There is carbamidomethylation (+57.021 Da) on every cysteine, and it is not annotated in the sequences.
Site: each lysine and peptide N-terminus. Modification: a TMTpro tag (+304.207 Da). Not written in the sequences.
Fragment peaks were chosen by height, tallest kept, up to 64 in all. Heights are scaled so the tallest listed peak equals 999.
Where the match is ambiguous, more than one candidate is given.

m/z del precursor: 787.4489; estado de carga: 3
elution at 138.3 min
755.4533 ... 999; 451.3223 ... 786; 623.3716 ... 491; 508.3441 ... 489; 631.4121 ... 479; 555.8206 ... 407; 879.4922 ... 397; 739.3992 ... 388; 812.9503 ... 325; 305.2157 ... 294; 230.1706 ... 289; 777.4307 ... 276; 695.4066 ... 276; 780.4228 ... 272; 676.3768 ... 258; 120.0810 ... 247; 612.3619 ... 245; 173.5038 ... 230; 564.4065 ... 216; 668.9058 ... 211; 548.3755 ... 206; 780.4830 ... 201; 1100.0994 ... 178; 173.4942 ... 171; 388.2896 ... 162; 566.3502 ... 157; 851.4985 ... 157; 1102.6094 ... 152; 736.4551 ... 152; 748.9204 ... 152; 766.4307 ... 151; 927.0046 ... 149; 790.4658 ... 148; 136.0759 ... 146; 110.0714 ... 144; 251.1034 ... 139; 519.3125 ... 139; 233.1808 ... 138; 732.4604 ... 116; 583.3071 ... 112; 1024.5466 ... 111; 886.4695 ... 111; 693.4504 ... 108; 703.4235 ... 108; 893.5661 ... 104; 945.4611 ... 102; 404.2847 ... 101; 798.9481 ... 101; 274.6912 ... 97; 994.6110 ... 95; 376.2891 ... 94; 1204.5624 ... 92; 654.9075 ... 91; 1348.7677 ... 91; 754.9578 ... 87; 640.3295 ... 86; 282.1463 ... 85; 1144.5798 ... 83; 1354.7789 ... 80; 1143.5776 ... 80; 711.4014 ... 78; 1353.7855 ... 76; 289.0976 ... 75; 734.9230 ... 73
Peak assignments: 289.0976 [internal CGA], 305.2157 [whole tag], 451.3223 [y1], 508.3441 [y2], 555.8206 [b4++], 612.3619 [b5++], 623.3716 [y3], 668.9058 [b6++], 736.4551 [y4], 748.9204 [b7++], 777.4307 [b8++], 790.4658 [y5-NH3], 812.9503 [b9++], 927.0046 [b11++], 1024.5466 [y7]
Likeliest peptide: EKEDLLCGAIN(deam)GK
How sure: almost certain
Molecular formula: C84[13C]21H177N19[15N]6O32S | Precursor mass error: +0.4 ppm | Explained intensity: 34% | Bonds covered: 9 of 12 | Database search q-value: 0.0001 | Protein: Cation-independent mannose-6-phosphate receptor (Igf2r, Q07113) | Protein positions: 464-476 | Organism: Mus musculus | Precursor neutral mass: 2359.325 Da | Order not shown by the fragments: E1-D4

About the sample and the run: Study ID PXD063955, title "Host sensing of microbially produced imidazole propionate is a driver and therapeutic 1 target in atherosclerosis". The analysed material came from Mus musculus. Protease used: trypsin. Instrument: Orbitrap Fusion; fragmentation: HCD.